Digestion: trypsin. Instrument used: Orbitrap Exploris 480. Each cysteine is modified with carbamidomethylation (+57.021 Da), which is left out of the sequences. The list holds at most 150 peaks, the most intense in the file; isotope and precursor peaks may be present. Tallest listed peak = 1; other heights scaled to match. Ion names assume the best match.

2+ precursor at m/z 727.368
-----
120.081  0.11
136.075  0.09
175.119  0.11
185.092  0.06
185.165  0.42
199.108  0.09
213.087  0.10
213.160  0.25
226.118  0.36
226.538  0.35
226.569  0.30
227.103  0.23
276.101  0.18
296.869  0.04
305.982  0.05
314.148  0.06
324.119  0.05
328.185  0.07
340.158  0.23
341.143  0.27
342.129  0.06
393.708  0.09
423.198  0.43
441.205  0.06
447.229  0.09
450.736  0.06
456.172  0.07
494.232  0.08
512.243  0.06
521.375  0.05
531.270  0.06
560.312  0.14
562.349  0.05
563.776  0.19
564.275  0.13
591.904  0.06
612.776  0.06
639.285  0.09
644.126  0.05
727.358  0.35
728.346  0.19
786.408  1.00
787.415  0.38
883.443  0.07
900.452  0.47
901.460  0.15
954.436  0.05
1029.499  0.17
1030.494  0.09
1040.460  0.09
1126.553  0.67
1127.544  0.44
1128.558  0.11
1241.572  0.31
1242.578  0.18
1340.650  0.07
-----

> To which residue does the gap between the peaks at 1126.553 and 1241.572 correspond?
Delta = 115.019; match: aspartate (D) (residue mass 115.027).

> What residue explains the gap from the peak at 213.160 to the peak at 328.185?
The spacing comes out at 115.025. That corresponds to aspartate (D), residue mass 115.027.

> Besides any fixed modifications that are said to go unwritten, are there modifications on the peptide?
Negative.

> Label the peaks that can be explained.
175.119: y1; 447.229: y4; 560.312: y5; 786.408: y7; 393.708: y7^2; 900.452: y8; 450.736: y8^2; 1029.499: y9; 1126.553: y10; 563.776: y10^2; 1241.572: y11; 1340.650: y12; 213.160: b2; 328.185: b3; 612.776: y11-NH3^2; 185.165: a2; 185.092: int DP-CO; 199.108: int PE-CO; 213.087: int DP; 227.103: int PE; 324.119: int DPE-H2O; 341.143: int PEN; 342.129: int DPE; 456.172: int DPEN; 564.275: y10^2+i; 787.415: y7+i; 901.460: y8+i; 1030.494: y9+i; 1242.578: y11+i

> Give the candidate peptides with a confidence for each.
* IVDPENPELSNAR [99%]

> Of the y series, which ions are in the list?
y1, y4, y5, y7, y8, y9, y10, y11 and y12.